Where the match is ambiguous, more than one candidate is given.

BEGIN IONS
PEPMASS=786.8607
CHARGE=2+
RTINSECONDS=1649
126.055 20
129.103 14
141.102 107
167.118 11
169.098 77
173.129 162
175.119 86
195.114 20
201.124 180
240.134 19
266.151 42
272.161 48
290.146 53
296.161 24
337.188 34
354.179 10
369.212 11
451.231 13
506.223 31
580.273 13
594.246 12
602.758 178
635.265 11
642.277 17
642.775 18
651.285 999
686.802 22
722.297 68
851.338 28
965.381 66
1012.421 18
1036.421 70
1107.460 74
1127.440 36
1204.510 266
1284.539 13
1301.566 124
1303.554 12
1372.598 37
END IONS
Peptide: TVAPPAANESESEDR
Chance of being right: 99%
Not ruled out: none
Elemental formula: C63H101N19O28 | Calculated mass: 1571.7063 Da | Error: +0.3 ppm | Explained intensity: 96% | Bonds covered: 12 of 14 | Organism: Drosophila melanogaster | Observed mass: 1571.707 Da | Order not fixed by the main ion series: T1-V2, S12-E13
Interpreted peaks: 651.29: y12(2+), 1204.51: y11, 201.12: b2, 602.76: y11(2+), 173.13: a2, 1301.57: y12, 141.10: int AP-CO, 175.12: y1, 169.10: int AP, 1107.46: y10, 1036.42: y9, 722.30: y6, 965.38: y8, 290.15: y2, 272.16: b3, 266.15: int APP, 1372.60: y13, 337.19: int APPA, 506.22: y4, 851.34: y7, 686.80: y13(2+), 195.11: int PP, 240.13: int PAA, 642.78: y12-NH3(2+), 642.28: y12-H2O(2+), 580.27: int PPAANE, 451.23: int PPAAN, 1284.54: y12-NH3, 594.25: y11-NH3(2+), 635.27: y5, 369.21: b4, 167.12: int PP-CO, 354.18: int PAAN

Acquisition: The biological material was derived from Drosophila melanogaster. Protease: trypsin. Run on Q Exactive, fragmented with HCD.